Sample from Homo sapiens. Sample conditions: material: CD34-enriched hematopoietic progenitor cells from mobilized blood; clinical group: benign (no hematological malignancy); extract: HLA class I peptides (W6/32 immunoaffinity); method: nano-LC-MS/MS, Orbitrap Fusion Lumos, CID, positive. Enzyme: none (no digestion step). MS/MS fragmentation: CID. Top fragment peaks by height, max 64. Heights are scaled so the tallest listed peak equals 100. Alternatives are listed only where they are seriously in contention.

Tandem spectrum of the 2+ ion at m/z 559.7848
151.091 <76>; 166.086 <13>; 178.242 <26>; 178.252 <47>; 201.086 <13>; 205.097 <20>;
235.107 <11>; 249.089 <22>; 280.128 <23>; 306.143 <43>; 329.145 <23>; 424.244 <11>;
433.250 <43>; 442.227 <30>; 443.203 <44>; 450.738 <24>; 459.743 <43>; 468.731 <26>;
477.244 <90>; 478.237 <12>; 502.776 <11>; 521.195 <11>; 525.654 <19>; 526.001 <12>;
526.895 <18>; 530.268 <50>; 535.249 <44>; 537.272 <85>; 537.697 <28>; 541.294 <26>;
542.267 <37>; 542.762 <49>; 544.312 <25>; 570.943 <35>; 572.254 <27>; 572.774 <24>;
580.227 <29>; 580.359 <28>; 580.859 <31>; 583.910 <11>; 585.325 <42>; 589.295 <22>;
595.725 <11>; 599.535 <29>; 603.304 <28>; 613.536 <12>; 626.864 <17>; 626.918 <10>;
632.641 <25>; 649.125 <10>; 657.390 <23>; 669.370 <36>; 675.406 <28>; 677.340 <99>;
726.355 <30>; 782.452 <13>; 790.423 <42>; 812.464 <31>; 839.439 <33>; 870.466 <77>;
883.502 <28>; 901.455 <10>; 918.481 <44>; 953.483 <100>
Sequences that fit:
* AEQLFHLNF	near certain
Modified residues: none
Monoisotopic mass: 1117.5556 Da
Error: -0.5 ppm
Share of listed intensity explained: 34%
Bond coverage: 7 of 8
Protein: Phagosome assembly factor 1 (PHAF1, Q9BSU1)
Protein positions: 123-131
Organism: Homo sapiens
Annotation: y1 at 166.09, y2 at 280.13, y4 at 530.27, y5 at 677.34, y6 at 790.42, y7 at 918.48, y7++ at 459.74, b2 at 201.09, b3 at 329.15, b4 at 442.23, b5 at 589.30, b6 at 726.36, b7 at 839.44, b8 at 953.48, b8++ at 477.24, y7-NH3 at 901.46, b8-NH3++ at 468.73
Apparently also in the isolation window: AYTLLLHTW, charge 2, m/z 559.31; its peaks: y1 at 205.10, b2 at 235.11, y2 at 306.14, y3 at 443.20, y5 at 669.37, b6 at 675.41, y6 at 782.45, b7 at 812.46, y7 at 883.50